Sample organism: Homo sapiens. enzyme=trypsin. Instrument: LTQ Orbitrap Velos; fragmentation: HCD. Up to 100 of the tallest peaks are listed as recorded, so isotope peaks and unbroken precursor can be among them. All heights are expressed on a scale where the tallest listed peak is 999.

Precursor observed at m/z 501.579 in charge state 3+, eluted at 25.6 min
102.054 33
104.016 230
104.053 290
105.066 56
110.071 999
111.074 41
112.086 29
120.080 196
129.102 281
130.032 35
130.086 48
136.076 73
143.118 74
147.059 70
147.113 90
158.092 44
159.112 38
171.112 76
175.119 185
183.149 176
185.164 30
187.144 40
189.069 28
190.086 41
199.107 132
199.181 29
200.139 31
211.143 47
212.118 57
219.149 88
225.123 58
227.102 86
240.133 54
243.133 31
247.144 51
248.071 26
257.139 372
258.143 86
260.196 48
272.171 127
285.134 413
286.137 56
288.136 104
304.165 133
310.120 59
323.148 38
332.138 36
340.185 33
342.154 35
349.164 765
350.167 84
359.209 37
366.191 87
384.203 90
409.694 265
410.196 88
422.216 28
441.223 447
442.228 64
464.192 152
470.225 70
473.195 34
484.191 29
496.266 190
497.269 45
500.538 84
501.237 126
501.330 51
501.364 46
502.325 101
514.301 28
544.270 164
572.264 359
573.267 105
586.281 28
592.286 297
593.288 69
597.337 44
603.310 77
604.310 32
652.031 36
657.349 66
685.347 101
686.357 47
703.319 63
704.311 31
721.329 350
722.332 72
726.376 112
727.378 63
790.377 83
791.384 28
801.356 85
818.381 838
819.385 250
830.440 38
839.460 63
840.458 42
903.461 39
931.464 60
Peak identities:
| m/z | ion |
|---|---|
| 175.12 | y1 |
| 349.16 | y2 |
| 464.19 | y3 |
| 592.29 | y4 |
| 721.33 | y5 |
| 818.38 | y6 |
| 409.69 | y6²⁺ |
| 931.46 | y7 |
| 285.13 | b2 |
| 384.20 | b3 |
| 441.22 | b4 |
| 572.26 | b5 |
| 685.35 | b6 |
| 158.09 | y1-NH3 |
| 332.14 | y2-NH3 |
| 288.14 | y4-NH3²⁺ |
| 703.32 | y5-H2O |
| 801.36 | y6-NH3 |
| 366.19 | b3-H2O |
| 257.14 | a2 |
| 544.27 | a5 |
| 657.35 | a6 |
| 183.15 | int LP-CO |
| 189.07 | int GM |
| 199.11 | int PE-CO |
| 211.14 | int LP |
| 219.15 | int FV-CO |
| 227.10 | int PE |
| 240.13 | int EK-H2O |
| 247.14 | int FV |
| 258.14 | int EK |
| 304.17 | int FVG |
| 340.19 | int LPE |
| 470.23 | int PEKD |
| 102.05 | Imm-E |
| 104.05 | Imm-M |
| 110.07 | Imm-H |
| 112.09 | Imm-R-NH3 |
| 120.08 | Imm-F |
| 111.07 | Imm-H 13C |
| 286.14 | b2 13C |
| 350.17 | y2 13C |
| 410.20 | y6²⁺ 13C |
| 442.23 | b4 13C |
| 573.27 | b5 13C |
| 593.29 | y4 13C |
| 686.36 | b6 13C |
| 722.33 | y5 13C |
| 819.39 | y6 13C |
Interpretation: HFVGMLPEKDC[Propionamide]R - fairly confident, 90%
Modifications: propionamide on C11
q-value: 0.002
Source protein: Destrin (DSTN, P60981)
Protein's organism: Homo sapiens
Precursor neutral mass: 1501.715 Da